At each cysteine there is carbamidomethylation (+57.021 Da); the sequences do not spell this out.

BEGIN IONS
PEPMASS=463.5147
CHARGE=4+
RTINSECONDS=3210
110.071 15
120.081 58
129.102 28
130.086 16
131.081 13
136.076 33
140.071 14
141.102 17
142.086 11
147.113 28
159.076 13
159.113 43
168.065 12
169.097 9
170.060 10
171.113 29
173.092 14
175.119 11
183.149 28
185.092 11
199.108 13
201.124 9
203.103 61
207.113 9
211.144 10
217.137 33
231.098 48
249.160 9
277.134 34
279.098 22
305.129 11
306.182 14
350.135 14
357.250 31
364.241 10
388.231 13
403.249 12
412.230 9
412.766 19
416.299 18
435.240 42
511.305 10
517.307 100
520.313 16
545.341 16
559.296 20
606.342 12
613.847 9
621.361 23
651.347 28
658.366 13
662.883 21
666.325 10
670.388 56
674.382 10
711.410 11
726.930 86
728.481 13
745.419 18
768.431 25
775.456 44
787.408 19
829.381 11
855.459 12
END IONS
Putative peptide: TEAPLLRPVEAEELRK, probability 0.99
Modifications: none
Precursor error: +1.9 ppm
Explained intensity: 38%
Taxon: Dehalobacter restrictus
Assignments:
147.113,y1
416.299,y3
545.341,y4
674.382,y5
745.419,y6
613.847,y10^2
670.388,y11^2
726.930,y12^2
775.456,y13^2
517.307,y13^3
388.231,y13^4
231.098,b2
129.102,y1-H2O
130.086,y1-NH3
203.103,a2
Likely interfering peptide: MLSGGGVEVFGHAK (3+, m/z 463.57): y4 412.230, y5 559.296, y6 658.366, y7 787.408

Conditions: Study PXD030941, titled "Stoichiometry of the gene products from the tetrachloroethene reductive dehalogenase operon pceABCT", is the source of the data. Taxonomy: Dehalobacter restrictus. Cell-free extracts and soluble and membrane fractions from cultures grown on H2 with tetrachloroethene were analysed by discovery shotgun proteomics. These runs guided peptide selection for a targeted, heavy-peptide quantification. Proteins were proteolysed with trypsin. MS instrument: Orbitrap Exploris 480 | fragmentation: HCD.